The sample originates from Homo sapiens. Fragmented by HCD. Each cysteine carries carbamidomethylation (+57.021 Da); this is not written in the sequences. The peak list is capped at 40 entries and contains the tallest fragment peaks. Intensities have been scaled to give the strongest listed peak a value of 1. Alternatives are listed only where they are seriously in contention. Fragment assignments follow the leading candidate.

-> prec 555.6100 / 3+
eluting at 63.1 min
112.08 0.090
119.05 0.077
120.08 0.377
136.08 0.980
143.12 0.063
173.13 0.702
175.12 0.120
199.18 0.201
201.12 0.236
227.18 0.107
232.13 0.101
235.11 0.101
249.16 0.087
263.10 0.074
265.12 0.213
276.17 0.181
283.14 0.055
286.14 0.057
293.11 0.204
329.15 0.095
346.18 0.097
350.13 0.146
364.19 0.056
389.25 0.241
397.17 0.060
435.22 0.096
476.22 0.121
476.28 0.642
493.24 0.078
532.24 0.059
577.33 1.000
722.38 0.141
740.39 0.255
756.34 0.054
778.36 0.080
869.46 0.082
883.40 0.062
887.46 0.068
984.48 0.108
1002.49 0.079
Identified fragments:
y1 +R	175.12
y2 +T	276.17
y3 +I	389.25
y4 +S	476.28
y5 +T	577.33
y6 +Y	740.39
y7 +F	887.46
y8 +D	1002.49
b2 +SL	201.12
b3 +Y	364.19
b7	778.36
y6-H2O	722.38
y7-H2O	869.46
y8-H2O	984.48
b3-H2O	346.18
b5-H2O	532.24
a2	173.13
DF-CO internal	235.11
DF internal	263.10
YT internal	265.12
GID internal	286.14
YE internal	293.11
YEG internal	350.13
F immonium	120.08
Y immonium	136.08
Suggested sequence: SLYEGIDFYTSITR 99%
Calculated monoisotopic mass: 1663.8094 Da; Explained intensity: 82%; Bond coverage: 10 of 13; Order taken from the database: S1-L2, E4-I6